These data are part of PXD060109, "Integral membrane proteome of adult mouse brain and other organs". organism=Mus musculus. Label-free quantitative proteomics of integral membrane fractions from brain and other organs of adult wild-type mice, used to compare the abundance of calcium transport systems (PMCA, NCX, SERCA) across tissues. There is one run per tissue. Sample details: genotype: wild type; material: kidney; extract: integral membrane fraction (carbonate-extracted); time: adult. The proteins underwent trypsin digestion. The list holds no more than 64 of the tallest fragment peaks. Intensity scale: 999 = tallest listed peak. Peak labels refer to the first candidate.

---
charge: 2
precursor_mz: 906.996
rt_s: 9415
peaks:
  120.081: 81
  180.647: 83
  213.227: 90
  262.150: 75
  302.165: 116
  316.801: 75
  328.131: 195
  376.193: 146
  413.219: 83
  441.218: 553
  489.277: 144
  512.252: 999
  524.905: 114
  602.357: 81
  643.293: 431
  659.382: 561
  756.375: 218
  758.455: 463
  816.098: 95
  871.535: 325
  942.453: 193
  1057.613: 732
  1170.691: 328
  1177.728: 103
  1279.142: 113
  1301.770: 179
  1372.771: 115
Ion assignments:
y2 +SR: 262.150
y3 +N: 376.193
y4 +L: 489.277
y5 +I: 602.357
y6 +G: 659.382
y7 +V: 758.455
y8 +I: 871.535
y9 +W: 1057.613
y10 +L: 1170.691
y12 +AM: 1372.771
b3 +C(+39.99)LA: 328.131
b4 +L: 441.218
b5 +A: 512.252
b6 +M: 643.293
b7 +L: 756.375
b8 +W: 942.453
a4: 413.219
Assignment: C(+39.99)LALAMLWIVGILNSR (prob. 70%)
Observed mass: 1811.977 Da